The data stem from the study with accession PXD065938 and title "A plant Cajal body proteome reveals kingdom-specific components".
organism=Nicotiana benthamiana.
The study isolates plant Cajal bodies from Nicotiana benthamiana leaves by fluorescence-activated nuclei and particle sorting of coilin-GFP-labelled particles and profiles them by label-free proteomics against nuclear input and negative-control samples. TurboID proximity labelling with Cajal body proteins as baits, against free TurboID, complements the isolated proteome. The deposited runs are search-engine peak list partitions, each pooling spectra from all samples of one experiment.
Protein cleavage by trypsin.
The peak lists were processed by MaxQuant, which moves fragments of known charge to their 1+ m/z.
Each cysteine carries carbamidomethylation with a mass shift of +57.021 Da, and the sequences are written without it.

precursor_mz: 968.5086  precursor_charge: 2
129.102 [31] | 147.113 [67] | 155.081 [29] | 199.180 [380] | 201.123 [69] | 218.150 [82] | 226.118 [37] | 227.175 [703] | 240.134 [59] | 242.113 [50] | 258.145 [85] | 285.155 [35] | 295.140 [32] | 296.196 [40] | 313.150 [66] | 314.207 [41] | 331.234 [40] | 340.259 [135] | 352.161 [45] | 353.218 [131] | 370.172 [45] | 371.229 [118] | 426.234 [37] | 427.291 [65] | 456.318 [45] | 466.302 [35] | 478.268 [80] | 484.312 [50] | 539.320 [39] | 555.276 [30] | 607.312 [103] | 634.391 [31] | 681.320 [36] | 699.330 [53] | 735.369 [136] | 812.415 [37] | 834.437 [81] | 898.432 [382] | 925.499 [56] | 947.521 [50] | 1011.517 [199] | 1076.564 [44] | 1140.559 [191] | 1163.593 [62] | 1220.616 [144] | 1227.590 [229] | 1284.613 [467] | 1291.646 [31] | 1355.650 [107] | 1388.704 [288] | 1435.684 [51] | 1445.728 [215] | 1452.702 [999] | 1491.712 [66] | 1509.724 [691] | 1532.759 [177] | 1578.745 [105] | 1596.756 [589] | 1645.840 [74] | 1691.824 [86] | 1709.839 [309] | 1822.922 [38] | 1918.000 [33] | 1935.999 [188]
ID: ILLSGPAGSEIYQEM(+15.99)LAK
How sure: 99%
Formula: C86H142N20O28S
Mass error: +0.2 ppm
Share of listed intensity explained: 94%
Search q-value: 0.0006
Neutral mass: 1935.003 Da
Residues whose order the peaks leave open: none
Peak assignments: 129.10 y1-H2O | 147.11 y1 | 155.08 int(GP) | 199.18 a2 | 201.12 y2-NH3 | 218.15 y2 | 226.12 int(GPA) | 227.18 b2 | 240.13 int(LSG-H2O) | 242.11 int(SGP) | 258.15 int(LSG) | 313.15 int(SGPA) | 314.21 y3-NH3 | 331.23 y3 | 340.26 b3 | 371.23 int(LLSG) | 427.29 b4 | 456.32 a5 | 466.30 b5-H2O | 478.27 y4 | 484.31 b5 | 555.28 int(PAGSEI) | 607.31 y5 | 634.39 b7-H2O | 735.37 y6 | 834.44 y7-CH4SO | 898.43 y7 | 925.50 b10 | 947.52 y8-CH4SO | 1011.52 y8 | 1076.56 y9-CH4SO | 1140.56 y9 | 1163.59 y10-CH4SO | 1220.62 y11-CH4SO | 1227.59 y10 | 1284.61 y11 | 1291.65 y12-CH4SO | 1355.65 y12 | 1388.70 y13-CH4SO | 1435.68 y13-NH3 | 1445.73 y14-CH4SO | 1452.70 y13 | 1491.71 y14-H2O | 1509.72 y14 | 1532.76 y15-CH4SO | 1578.75 y15-H2O | 1596.76 y15 | 1645.84 y16-CH4SO | 1691.82 y16-H2O | 1709.84 y16 | 1822.92 y17 | 1936.00 parent